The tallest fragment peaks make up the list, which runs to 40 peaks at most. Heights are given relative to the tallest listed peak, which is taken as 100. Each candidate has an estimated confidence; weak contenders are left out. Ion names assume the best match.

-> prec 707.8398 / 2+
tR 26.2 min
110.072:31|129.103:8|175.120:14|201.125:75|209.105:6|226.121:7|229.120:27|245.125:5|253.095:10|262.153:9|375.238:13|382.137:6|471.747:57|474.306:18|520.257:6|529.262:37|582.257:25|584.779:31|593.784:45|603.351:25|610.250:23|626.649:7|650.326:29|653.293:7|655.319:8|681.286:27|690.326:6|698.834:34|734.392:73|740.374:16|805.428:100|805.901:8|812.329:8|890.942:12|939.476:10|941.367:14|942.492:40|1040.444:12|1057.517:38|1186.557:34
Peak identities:
- Imm-H, 110.072
- y_1, 175.120
- a_2, 201.125
- internal-HA, 209.105
- b_2, 229.120
- y_2-NH3, 245.125
- internal-DH, 253.095
- y_2, 262.153
- y_3, 375.238
- internal-EDH, 382.137
- y_8 2+, 471.747
- y_4, 474.306
- y_9-H2O 2+, 520.257
- y_9 2+, 529.262
- a_5, 582.257
- y_10-H2O 2+, 584.779
- y_10 2+, 593.784
- y_5, 603.351
- b_5, 610.250
- y_11 2+, 650.326
- a_6, 653.293
- b_6, 681.286
- prec-H2O 2+, 698.834
- y_6, 734.392
- y_7, 805.428
- b_7, 812.329
- b_8, 941.367
- y_8, 942.492
- b_9, 1040.444
- y_9, 1057.517
- y_10, 1186.557
Best match: DIEDHAMEVLSR
Est. probability: 0.99
Runners-up: none close
Chemical formula: C58H95N17O22S; Monoisotopic mass: 1413.6558 Da; Error: +6.5 ppm; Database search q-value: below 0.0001; Protein: High-affinity branched-chain amino acid ABC transporter ATP-binding protein LivG (livG, A0A4P6HN27); Neutral mass: 1413.665 Da

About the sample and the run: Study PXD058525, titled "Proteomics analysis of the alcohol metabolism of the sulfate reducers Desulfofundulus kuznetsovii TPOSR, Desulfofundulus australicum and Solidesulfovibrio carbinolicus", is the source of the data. The sample: material: cells; genotype: wild type; treatment: electron donor: ethanol; dose: 20 mM; medium: sulfate basal medium with cobalt and vitamin B12; time: mid-exponential phase. Enzymatic digestion was performed using trypsin. Fragmentation: HCD; instrument: Orbitrap Exploris 480.